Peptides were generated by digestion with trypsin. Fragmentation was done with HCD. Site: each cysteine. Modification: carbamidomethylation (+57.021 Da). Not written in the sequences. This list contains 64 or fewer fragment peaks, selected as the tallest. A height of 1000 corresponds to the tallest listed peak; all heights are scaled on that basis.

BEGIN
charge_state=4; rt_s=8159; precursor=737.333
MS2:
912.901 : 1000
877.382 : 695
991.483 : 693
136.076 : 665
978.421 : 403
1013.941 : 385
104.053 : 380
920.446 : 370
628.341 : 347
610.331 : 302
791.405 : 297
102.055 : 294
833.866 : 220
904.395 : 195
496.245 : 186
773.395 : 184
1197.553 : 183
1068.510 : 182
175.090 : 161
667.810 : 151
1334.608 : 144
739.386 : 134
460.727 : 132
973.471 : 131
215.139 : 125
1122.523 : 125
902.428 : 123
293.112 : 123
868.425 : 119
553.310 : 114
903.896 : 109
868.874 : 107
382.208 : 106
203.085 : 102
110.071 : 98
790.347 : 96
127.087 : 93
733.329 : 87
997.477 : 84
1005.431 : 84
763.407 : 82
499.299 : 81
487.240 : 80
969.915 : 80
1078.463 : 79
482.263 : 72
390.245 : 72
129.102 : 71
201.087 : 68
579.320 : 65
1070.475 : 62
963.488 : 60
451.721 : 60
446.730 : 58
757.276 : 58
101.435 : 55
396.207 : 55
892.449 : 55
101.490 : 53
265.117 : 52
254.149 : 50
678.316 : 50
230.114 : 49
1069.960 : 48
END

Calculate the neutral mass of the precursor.
Evaluating 4 × (m/z − 1.00728) gives 2945.303 Da.

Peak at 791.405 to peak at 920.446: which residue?
The residue mass of glutamate (E) is 129.043, which matches the gap of 129.041.

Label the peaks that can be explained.
102.055: a1
104.053: imm(M)
110.071: imm(H)
129.102: y1-H2O
136.076: imm(Y)
175.090: int(AM-CO)
201.087: int(EA)
203.085: int(AM)
215.139: a2
230.114: int(TQ)
265.117: int(YE-CO)
293.112: int(YE)
382.208: b3-NH3
390.245: y3
396.207: b6^2+
451.721: b7-H2O^2+
460.727: b7^2+
487.240: b8-H2O^2+
496.245: b8^2+
499.299: int(IRTQ)
553.310: y4
610.331: b5-H2O
628.341: b5
667.810: y10^2+
733.329: y11^2+
739.386: y5
763.407: a6
773.395: b6-H2O
790.347: y12^2+
791.405: b6
833.866: y13^2+
868.425: y6
868.874: y14-NH3^2+
877.382: y14^2+
892.449: a7
902.428: b7-H2O
903.896: y15-H2O^2+
904.395: y15-NH3^2+
912.901: y15^2+
920.446: b7
963.488: a8
969.915: y16-NH3^2+
973.471: b8-H2O
978.421: y16^2+
991.483: b8
997.477: y7
1005.431: y17-NH3^2+
1013.941: y17^2+
1068.510: y8
1078.463: y18^2+
1122.523: b9
1197.553: y9
1334.608: y10

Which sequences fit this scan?
EIRTQYEAMASSNMHEAEEWYRSK - very high, 99%

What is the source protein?
Glial fibrillary acidic protein (GFAP, P14136), residues 237 to 260.